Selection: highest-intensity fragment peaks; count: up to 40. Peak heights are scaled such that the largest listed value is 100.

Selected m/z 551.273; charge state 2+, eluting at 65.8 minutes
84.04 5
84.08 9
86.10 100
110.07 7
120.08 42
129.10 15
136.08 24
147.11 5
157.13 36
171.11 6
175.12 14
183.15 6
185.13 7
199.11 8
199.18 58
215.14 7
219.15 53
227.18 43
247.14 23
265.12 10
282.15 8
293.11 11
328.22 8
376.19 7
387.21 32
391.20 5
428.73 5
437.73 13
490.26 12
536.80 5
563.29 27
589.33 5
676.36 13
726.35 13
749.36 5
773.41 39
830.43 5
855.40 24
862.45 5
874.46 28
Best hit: FVEYPYAGR
Confidence: confident
Lower-ranked matches: -
Mods: none | Formula: C53H72N12O14 | Calculated mass: 1100.5291 Da | Explained intensity: 32% | Backbone bonds with an ion: 4 of 8 | From protein: NADH dehydrogenase [ubiquinone] 1 alpha subcomplex subunit 12 (NEMVEDRAFT_v1g181597, A7RT53) | Location: 58-66 | Protein's organism: Nematostella vectensis | Precursor neutral mass: 1100.531 Da | Residues whose order the peaks leave open: F1-V2, P5-G8
Ion assignments:
84.04  immonium E-H2O
120.08  immonium F
136.08  immonium Y
175.12  y1
219.15  a2
247.14  b2
282.15  y5++
376.19  b3
563.29  y5
726.35  y6
855.40  y7

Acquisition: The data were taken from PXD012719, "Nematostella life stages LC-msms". Biological source: Nematostella vectensis. Digestion protease: trypsin. The spectra come from Q Exactive, and fragmentation was by HCD.